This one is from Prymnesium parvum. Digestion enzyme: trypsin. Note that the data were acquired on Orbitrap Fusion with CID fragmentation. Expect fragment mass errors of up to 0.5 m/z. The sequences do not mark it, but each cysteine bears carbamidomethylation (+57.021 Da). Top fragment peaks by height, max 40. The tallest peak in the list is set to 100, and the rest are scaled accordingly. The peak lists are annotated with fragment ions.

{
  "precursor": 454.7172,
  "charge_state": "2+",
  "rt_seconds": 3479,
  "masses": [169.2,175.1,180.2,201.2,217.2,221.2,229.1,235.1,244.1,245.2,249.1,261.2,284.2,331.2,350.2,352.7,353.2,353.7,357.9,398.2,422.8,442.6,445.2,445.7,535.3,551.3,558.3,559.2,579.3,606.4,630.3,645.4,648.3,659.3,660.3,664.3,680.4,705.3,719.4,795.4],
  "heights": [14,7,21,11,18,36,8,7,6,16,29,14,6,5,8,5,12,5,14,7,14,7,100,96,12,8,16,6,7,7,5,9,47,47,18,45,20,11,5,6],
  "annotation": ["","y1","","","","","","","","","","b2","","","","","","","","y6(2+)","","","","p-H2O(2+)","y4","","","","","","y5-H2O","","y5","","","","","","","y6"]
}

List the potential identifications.
- LM[Oxidation]LDNMR [high, 85%]
- LMLDNM[Oxidation]R [very low, 10%]